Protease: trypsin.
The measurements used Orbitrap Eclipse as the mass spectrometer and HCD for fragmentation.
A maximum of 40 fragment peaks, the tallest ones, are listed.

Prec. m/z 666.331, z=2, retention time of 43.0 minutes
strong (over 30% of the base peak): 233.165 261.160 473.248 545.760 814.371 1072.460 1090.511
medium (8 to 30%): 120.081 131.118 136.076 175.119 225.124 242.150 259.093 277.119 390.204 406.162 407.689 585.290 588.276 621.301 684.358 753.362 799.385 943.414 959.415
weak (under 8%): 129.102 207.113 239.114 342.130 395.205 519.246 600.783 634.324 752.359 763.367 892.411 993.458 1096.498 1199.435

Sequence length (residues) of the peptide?
The peptide is 11 residues long.

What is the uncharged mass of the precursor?
The calculation (m/z − 1.00728) × 2 returns 1330.647 Da.

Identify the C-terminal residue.
L/I = leucine or isoleucine.

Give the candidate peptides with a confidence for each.
  IQPTEEKVDC[Carbamidomethyl]I (0.99)

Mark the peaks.
225.12 [b2-NH3]; 242.15 [b2]; 545.76 [y9++]; 585.29 [internal PTEEK]; 600.78 [b10++]; 634.32 [y5]; 684.36 [internal PTEEKV]; 763.37 [y6]; 892.41 [y7]; 993.46 [y8]; 1090.51 [y9]
Probably co-isolated: LFEEPEDPSNR (2+, m/z 666.81): 175.12 [y1]; 261.16 [b2]; 390.20 [b3]; 473.25 [y4]; 519.25 [b4]; 588.28 [y5]; 814.37 [y7]; 943.41 [y8]; 1072.46 [y9]